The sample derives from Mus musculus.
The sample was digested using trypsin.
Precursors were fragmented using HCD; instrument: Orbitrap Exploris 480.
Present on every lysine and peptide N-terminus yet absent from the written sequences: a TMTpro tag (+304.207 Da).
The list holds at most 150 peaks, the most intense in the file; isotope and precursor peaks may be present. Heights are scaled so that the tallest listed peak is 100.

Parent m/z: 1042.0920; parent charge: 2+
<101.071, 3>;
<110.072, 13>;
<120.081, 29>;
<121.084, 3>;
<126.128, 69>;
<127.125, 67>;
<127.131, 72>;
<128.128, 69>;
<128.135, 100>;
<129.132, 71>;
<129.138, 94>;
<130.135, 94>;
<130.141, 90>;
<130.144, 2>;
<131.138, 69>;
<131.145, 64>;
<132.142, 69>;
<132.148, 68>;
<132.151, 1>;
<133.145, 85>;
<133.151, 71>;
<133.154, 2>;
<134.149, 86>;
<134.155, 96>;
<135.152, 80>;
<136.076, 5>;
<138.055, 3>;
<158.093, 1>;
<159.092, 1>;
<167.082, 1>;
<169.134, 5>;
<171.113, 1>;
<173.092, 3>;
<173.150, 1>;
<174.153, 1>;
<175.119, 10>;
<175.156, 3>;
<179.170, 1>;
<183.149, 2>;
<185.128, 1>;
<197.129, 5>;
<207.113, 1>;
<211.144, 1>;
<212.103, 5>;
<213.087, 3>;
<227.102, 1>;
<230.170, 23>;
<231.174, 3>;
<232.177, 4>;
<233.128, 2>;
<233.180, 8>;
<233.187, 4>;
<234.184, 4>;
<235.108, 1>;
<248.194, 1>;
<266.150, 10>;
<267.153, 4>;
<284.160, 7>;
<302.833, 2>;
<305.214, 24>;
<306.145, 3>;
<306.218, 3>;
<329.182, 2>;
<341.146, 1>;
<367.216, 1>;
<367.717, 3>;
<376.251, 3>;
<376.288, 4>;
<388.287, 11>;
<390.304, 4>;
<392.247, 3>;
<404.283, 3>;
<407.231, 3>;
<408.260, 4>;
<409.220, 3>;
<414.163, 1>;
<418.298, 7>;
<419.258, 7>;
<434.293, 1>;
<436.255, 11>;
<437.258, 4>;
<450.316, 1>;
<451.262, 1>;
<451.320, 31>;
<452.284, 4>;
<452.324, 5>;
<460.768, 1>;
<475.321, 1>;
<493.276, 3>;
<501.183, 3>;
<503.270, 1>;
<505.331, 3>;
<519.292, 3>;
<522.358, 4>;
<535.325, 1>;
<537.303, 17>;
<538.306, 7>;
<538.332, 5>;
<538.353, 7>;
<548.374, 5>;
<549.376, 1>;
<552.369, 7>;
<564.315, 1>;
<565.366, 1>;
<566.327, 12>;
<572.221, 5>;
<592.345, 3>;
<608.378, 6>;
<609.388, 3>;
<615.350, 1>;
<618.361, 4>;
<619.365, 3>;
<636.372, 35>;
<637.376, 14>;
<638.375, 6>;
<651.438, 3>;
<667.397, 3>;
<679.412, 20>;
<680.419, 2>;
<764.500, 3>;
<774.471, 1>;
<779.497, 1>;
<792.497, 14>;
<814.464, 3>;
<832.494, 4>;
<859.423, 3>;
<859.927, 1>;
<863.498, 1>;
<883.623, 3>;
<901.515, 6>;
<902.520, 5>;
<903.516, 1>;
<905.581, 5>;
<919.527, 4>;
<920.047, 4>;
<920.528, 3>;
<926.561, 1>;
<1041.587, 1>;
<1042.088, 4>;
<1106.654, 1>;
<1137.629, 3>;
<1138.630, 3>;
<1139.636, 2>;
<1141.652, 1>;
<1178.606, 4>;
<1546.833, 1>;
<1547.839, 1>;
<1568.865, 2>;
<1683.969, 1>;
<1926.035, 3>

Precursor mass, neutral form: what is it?
The neutral mass is 2082.169 Da, from (m/z − 1.00728) × 2.

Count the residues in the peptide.
Its length is 12 residues.

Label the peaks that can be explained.
ion	m/z
y1	451.320
y2	538.353
y3	667.397
y4	814.464
y7	1178.606
b1	419.258
b2	566.327
b3	679.412
b4	792.497
b5	905.581
b7	1106.654
y1-NH3	434.293
a2	538.332
a4	764.500
parent 2+	1042.088
imm. F	120.081
imm. Y	136.076
tag ion	305.214
tag reporter	126.128
tag reporter	127.125
tag reporter	127.131
tag reporter	128.128
tag reporter	128.135
tag reporter	129.132
tag reporter	129.138
tag reporter	130.135
tag reporter	130.141
tag reporter	130.144
tag reporter	131.138
tag reporter	131.145
tag reporter	132.142
tag reporter	132.148
tag reporter	132.151
tag reporter	133.145
tag reporter	133.151
tag reporter	133.154
tag reporter	134.149
tag reporter	134.155
tag reporter	135.152
imm. F iso1	121.084
tag ion iso1	306.218
y1 iso1	452.324
b3 iso1	680.419

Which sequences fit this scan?
NFIIISNYFESK [99%]

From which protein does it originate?
Myeloid cell nuclear differentiation antigen-like protein (Mndal, D0QMC3), residues 367 to 378 (not unique: other genes encoding it, 1).